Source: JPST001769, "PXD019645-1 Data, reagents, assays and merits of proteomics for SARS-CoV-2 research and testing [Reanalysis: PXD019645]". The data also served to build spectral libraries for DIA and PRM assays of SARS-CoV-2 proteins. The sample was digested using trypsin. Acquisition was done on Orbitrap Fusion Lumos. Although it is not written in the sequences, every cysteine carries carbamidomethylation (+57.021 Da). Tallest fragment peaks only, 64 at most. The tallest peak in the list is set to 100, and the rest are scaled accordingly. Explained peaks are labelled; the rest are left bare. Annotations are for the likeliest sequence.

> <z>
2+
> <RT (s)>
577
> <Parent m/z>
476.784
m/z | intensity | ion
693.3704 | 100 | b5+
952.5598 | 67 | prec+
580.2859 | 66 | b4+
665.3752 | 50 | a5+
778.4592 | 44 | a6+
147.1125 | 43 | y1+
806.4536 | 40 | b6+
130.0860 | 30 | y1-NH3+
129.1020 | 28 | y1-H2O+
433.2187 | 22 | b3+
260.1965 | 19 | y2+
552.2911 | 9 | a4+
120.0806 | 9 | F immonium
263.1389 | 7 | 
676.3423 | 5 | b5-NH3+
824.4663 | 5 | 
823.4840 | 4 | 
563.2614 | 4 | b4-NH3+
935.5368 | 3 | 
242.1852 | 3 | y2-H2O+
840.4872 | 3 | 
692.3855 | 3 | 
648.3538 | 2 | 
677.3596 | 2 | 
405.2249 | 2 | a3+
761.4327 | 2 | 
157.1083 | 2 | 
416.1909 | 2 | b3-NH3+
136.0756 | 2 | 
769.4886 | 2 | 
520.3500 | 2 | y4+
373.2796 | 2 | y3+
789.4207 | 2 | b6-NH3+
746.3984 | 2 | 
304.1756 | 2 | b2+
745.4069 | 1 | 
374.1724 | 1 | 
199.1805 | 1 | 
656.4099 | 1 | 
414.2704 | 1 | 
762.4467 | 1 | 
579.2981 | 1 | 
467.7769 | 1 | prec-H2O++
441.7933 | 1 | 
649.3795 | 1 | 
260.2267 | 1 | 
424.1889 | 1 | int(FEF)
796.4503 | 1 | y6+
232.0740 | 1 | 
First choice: RFEFLLK 99%
Modified residues: none | Calculated monoisotopic mass: 951.5542 Da | Backbone bonds with an ion: 6 of 6 | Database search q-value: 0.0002 | Observed mass: 951.553 Da | Order not shown by the fragments: none